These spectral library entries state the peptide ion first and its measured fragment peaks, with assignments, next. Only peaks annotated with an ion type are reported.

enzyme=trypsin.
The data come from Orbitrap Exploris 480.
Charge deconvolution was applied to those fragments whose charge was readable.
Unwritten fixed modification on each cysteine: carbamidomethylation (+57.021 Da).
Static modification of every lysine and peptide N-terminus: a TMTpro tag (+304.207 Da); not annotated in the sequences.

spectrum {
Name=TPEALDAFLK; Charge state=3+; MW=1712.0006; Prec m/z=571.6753
# peak_mz Intensity annotation
1002.538 0.03 b7+
931.503 0.05 b6+
816.476 0.03 b5+
711.470 0.03 y3+
703.389 0.24 b4+
675.398 0.01 a4+
632.355 0.13 b3+
564.402 0.12 y2+
526.249 0.02 int. PEALD
451.318 0.40 y1+
406.261 0.10 b1+
305.213 0.06 whole tag
300.154 0.03 int. ALD
229.117 0.04 int. LD
201.123 0.02 int. LD-CO
120.080 1.00 immonium F
}
Confidence in the match: 99%

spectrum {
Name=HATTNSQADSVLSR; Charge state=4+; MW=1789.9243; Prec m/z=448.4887
# peak_mz Intensity annotation
916.480 0.54 b6+
898.467 0.57 b6-H2O+
829.448 0.56 b5+
811.437 0.30 b5-H2O+
747.399 0.25 y7+
729.388 0.07 y7-H2O+
697.394 0.30 b4-H2O+
676.361 0.41 y6+
658.350 0.11 y6-H2O+
614.357 0.41 b3+
561.334 0.67 y5+
522.773 0.11 b7++
513.310 0.31 b2+
474.303 0.23 y4+
442.273 0.31 b1+
375.235 1.00 y3+
358.207 0.22 b4++
305.214 0.15 whole tag
298.677 0.20 b3-H2O++
262.151 0.31 y2+
257.159 0.13 b2++
245.124 0.15 y2-NH3+
221.640 0.21 b1++
216.097 0.08 int. TN
203.066 0.08 int. DS
201.123 0.08 int. LS
175.119 0.53 y1+
158.092 0.15 y1-NH3+
112.087 0.07 immonium R-NH3
110.071 0.23 immonium H
}
Confidence in the match: 99%

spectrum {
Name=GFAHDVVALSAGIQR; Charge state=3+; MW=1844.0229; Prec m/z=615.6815
# peak_mz Intensity annotation
1128.634 0.06 y11+
1013.608 0.07 y10+
931.492 0.14 b6+
914.539 0.19 y9+
903.499 0.10 a6+
832.425 1.00 b5+
815.472 0.25 y8+
744.435 0.12 y7+
717.398 0.13 b4+
631.350 0.12 y6+
580.340 0.28 b3+
552.344 0.03 a3+
544.319 0.03 y5+
515.784 0.03 b7++
509.303 0.08 b2+
481.308 0.02 a2+
473.281 0.02 y4+
362.234 0.02 b1+
352.160 0.03 int. HDV
305.214 0.03 whole tag
286.150 0.02 y2-NH3+
253.092 0.07 int. HD
175.118 0.06 y1+
171.112 0.02 int. VA
158.092 0.02 y1-NH3+
120.080 0.07 immonium F
110.071 0.40 immonium H
}
Confidence in the match: 99%

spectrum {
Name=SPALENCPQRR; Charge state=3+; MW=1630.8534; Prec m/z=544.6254
# peak_mz Intensity annotation
1631.855 1.00 p+
1240.617 0.44 y10+
1223.589 0.34 y10-NH3+
1126.540 0.07 y9-NH3+
1055.503 0.08 y8-NH3+
959.445 0.03 y7+
942.418 0.18 y7-NH3+
830.401 0.12 y6+
813.375 0.12 y6-NH3+
802.460 0.06 b5+
699.334 0.05 y5-NH3+
673.419 0.15 b4+
645.423 0.03 a4+
560.335 0.37 b3+
556.328 0.06 y4+
539.303 0.16 y4-NH3+
538.952 0.03 p-NH3+++
532.340 0.04 a3+
407.191 0.03 y6-NH3++
392.245 0.18 b1+
314.192 0.02 y2-NH3+
305.213 0.05 whole tag
270.155 0.03 y4-NH3++
175.119 0.29 y1+
158.092 0.03 y1-NH3+
112.087 0.07 immonium R-NH3
}
Confidence in the match: 99%